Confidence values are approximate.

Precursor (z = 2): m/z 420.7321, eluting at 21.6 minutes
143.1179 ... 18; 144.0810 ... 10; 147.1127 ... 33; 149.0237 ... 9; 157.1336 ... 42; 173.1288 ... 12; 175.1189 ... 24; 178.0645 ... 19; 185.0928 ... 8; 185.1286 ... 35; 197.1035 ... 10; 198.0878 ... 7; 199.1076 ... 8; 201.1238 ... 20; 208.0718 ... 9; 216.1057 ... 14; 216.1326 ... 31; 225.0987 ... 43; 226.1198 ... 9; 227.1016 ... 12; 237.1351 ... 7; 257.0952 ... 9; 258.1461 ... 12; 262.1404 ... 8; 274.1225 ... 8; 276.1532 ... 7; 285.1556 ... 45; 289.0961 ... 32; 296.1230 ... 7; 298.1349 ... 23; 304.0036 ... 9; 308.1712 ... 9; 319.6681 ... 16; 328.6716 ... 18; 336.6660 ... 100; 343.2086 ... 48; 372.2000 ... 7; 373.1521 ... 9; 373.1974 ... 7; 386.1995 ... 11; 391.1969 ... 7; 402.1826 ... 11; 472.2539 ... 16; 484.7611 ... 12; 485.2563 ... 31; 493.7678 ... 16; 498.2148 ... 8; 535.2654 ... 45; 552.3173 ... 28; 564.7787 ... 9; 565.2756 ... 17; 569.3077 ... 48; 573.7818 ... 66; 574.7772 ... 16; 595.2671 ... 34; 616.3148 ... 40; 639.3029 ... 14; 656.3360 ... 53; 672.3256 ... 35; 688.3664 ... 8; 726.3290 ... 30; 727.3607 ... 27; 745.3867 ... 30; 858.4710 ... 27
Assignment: LASPEPAR
Match confidence: 99%
Other candidates: n/a
Mods: none | Elemental formula: C36H61N11O12 | Bonds covered: 5 of 7 | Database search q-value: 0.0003 | Protein match: Dynein axonemal assembly factor 5 (DNAAF5, G3N314) | Species: Bos taurus | Observed mass: 839.450 Da
Peak identities: 157.13 (a2) | 175.12 (y1) | 185.13 (b2) | 276.15 (y5-H2O++) | 285.16 (y5++) | 319.67 (y6-H2O++) | 328.67 (y6++) | 343.21 (y3) | 472.25 (y4) | 569.31 (y5) | 639.30 (y6-NH3) | 656.34 (y6)

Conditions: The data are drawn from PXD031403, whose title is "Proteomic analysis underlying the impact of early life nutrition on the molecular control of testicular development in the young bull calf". Sample source (organism): Bos taurus. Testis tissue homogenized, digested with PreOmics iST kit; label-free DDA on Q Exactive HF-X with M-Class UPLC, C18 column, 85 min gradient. Sample details: material: testes parenchyma. Digested with trypsin. Peptide fragmentation: HCD.